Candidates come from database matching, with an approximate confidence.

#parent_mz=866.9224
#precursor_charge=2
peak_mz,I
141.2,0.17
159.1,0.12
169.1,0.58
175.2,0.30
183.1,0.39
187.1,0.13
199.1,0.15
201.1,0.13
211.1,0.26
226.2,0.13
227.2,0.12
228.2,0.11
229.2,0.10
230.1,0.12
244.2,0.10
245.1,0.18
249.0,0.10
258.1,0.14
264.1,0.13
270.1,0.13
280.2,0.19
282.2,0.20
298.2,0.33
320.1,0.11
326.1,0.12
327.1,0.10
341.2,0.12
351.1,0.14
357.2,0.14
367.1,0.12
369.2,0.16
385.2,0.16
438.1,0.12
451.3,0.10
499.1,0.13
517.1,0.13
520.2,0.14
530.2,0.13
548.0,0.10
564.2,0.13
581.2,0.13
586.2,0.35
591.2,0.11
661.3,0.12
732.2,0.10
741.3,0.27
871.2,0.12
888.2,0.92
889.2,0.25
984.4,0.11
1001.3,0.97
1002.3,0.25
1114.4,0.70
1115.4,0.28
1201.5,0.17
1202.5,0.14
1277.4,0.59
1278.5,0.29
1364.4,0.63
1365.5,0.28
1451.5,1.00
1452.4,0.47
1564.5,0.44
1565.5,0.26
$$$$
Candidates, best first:
- APLSSYLIFC[Carbamidomethyl]NYER (confident, 99%)
Mods: carbamidomethylation on C10 | Formula: C79H117N19O23S | Theoretical neutral mass: 1731.8290 Da | Intensity explained: 64% | Cleavages seen: 10 of 13 | Residues the ladder does not order: A1-P2, N11-E13
Peak assignments: [(175.2, "y1"), (581.2, "y4"), (741.3, "y5"), (888.2, "y6"), (1001.3, "y7"), (1114.4, "y8"), (1277.4, "y9"), (1364.4, "y10"), (1451.5, "y11"), (1564.5, "y12"), (169.1, "b2"), (282.2, "b3"), (369.2, "b4"), (732.2, "b7"), (871.2, "y6-NH3"), (984.4, "y7-NH3"), (264.1, "b3-H2O"), (351.1, "b4-H2O"), (438.1, "b5-H2O"), (341.2, "a4"), (591.2, "a6"), (889.2, "y6 iso1"), (1002.3, "y7 iso1"), (1115.4, "y8 iso1"), (1278.5, "y9 iso1"), (1365.5, "y10 iso1"), (1452.4, "y11 iso1"), (1565.5, "y12 iso1")]

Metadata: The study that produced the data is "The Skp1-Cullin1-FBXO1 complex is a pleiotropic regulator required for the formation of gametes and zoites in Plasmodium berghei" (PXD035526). The specimen is from Plasmodium berghei anka. Fragment m/z values are accurate only to about 0.5.